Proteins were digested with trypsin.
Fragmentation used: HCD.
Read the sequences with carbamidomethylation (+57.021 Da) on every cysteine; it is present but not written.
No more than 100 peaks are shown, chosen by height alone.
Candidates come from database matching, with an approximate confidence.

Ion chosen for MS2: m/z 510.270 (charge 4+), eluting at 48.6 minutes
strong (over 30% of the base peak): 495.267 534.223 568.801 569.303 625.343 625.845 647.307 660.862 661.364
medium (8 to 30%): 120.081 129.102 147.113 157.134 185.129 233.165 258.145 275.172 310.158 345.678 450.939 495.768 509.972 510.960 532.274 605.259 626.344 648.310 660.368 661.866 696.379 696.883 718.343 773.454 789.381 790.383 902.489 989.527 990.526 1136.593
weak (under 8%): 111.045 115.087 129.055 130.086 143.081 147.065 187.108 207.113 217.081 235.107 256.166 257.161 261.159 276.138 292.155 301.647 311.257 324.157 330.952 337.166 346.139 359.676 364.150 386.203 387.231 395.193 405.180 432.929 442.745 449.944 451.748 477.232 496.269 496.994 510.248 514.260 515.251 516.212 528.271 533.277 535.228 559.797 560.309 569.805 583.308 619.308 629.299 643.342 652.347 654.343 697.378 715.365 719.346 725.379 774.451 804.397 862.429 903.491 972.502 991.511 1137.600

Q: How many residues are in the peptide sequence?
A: Length: 17 residues.

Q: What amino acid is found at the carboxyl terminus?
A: Lysine, K.

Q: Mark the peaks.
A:
ion	m/z
y1	147.113
y2	275.172
y4	532.274
y5	660.368
y6	773.454
y6++	387.231
y7	902.489
y7++	451.748
y8	989.527
y8++	495.267
y9	1136.593
y9++	568.801
y10++	625.343
y11++	660.862
y12++	696.379
b2	276.138
b3	405.180
b4	534.223
b5	647.307
b5++	324.157
b6	718.343
b6++	359.676
b7	789.381
b7++	395.193
y1-H2O	129.102
y1-NH3	130.086
y2-H2O	257.161
y2-NH3	258.145
y3-H2O	386.203
y4-H2O	514.260
y4-NH3	515.251
y5-NH3	643.342
y7-H2O++	442.745
y8-NH3	972.502
y9-H2O++	559.797
y11-NH3++	652.347
b4-H2O	516.212
b5-CH4SO	583.308
b5-H2O	629.299
b6-CH4SO	654.343
b7-CH4SO	725.379
a5	619.308
int. AA-CO	115.087
int. AA	143.081
int. LA-CO	157.134
int. LA	185.129
int. FS-CO	207.113
int. SE	217.081
int. LF-CO	233.165
int. FS	235.107
int. LAA	256.166
int. LF	261.159
int. FSE-H2O	346.139
int. FSE	364.150
int. LFSE	477.232
F immonium	120.081
y8++ M+1	495.768
y8++ M+2	496.269
y4 M+1	533.277
b4 M+1	535.228
y9++ M+1	569.303
y9++ M+2	569.805
y10++ M+1	625.845
y10++ M+2	626.344
b5 M+1	648.310
y11++ M+1	661.364
y11++ M+2	661.866
y12++ M+1	696.883
b6 M+1	719.346
y6 M+1	774.451
b7 M+1	790.383
y7 M+1	903.491
y8 M+1	990.526
y9 M+1	1137.600

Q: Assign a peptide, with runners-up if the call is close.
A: M[Oxidation]KEELAALFSELKQEQK
Assignment confidence: 99%